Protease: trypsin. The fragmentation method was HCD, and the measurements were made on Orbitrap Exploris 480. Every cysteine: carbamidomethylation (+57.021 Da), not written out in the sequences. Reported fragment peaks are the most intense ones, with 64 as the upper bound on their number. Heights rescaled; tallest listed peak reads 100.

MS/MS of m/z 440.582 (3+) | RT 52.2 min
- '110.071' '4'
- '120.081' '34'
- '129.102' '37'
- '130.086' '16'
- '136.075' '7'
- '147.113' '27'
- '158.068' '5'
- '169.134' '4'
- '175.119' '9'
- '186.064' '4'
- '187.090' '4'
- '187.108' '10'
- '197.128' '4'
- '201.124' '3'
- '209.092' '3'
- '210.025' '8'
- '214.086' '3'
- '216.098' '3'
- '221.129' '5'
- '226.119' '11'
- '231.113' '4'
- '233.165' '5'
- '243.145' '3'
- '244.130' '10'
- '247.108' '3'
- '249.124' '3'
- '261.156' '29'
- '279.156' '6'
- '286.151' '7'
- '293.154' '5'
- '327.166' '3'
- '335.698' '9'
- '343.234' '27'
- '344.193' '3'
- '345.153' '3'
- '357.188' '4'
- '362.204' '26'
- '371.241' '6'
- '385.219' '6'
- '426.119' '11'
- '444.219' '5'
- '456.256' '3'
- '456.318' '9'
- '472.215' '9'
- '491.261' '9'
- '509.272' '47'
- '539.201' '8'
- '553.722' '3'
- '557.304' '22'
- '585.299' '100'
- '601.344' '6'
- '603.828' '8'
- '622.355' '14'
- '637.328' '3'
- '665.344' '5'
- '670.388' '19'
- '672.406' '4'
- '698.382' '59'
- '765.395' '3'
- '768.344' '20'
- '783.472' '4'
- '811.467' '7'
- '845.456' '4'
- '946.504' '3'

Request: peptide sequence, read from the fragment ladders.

The precursor m/z of 440.582 at charge 3+ translates to a neutral mass of 1318.724 Da.

y series (read from the C-terminus; start 19.018, water plus a proton):
y1 147.113: +128.095 = K
y2 261.156: +114.043 = N
y3 362.204: +101.048 = T
y4 509.272: +147.068 = F
y5 622.355: +113.083 = L/I
From the end of the y ladder to the whole peptide (MH+): 697.38 = an unread stretch

With a proton (1.007) as the starting point, the b ladder from the N-terminus reads:
b? 385.219: +384.212 = an unread stretch
b? 456.256: +71.037 = A
b? 585.299: +129.043 = E
b? 698.382: +113.083 = L/I
b? 811.467: +113.085 = L/I

Combined: [gap 384.212]AELLFTNK. These steps give only the mass of each gap. Each L may be isoleucine.

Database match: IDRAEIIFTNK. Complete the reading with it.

IDR weighs 384.212, for the gap of 384.212.
Peptide mass: 1318.725 Da (calculated).

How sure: confident
Matched peaks:
- 147.113: y1
- 261.156: y2
- 362.204: y3
- 509.272: y4
- 622.355: y5
- 603.828: y10^2
- 385.219: b3
- 456.256: b4
- 585.299: b5
- 293.154: b5^2
- 698.382: b6
- 811.467: b7
- 129.102: y1-H2O
- 130.086: y1-NH3
- 243.145: y2-H2O
- 244.130: y2-NH3
- 344.193: y3-H2O
- 491.261: y4-H2O
- 201.124: a2
- 557.304: a5
- 670.388: a6
- 783.472: a7
- 216.098: int(TN)
- 221.129: int(FT-CO)
- 231.113: int(FT-H2O)
- 249.124: int(FT)
- 357.188: int(RAE)
- 472.215: int(DRAE)
- 120.081: F immonium